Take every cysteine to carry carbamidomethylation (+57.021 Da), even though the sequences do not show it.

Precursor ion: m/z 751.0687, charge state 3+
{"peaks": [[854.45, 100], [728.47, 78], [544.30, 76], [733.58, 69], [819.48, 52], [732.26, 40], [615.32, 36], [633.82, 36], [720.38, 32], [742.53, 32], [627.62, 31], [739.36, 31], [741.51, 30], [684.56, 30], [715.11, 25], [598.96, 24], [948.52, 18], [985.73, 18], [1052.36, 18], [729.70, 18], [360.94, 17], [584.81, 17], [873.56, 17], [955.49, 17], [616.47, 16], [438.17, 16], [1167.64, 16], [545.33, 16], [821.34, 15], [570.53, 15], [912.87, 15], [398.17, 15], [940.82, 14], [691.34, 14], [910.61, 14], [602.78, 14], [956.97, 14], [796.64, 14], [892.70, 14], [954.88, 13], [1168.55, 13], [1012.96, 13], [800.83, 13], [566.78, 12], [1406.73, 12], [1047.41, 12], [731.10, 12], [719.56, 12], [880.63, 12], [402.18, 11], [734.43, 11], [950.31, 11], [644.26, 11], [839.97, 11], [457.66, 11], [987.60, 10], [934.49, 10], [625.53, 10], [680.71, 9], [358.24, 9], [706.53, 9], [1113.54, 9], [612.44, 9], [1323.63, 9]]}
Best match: TGLDPAEVGDIVVGTVLAPGSQR 0.99
Formula: C97H163N27O34; Error: -0.6 ppm; Matched intensity: 35%; From protein: acetyl-CoA C-acyltransferase (KP509_30G046000, A0A8T2R3L7); Observed mass: 2250.184 Da; Residues the ladder does not order: T1-G2, L3-G9, I11-V12, T15-V16, P19-R23
Identified fragments:
b18++	854.45
y7+	728.47
y5+	544.30
y6+	615.32
b13++	633.82
y10+	985.73
b10+	955.49
y6+ M+1	616.47
b12+	1167.64
y5+ M+1	545.33
y9-H2O+	910.61
b12+ M+1	1168.55
b15-H2O+	1406.73
y21++	1047.41
y14++	706.53
b14+	1323.63

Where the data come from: Species: Ceratopteris richardii. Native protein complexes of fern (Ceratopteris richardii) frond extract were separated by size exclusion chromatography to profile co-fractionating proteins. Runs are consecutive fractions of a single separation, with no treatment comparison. Sample conditions: run type: fraction series; material: frond extract; extract: native extract, size exclusion chromatography. Digested with trypsin. The mass spectrometer used for acquisition was Orbitrap Fusion. Fragment masses are of low resolution, good to about 0.5 m/z.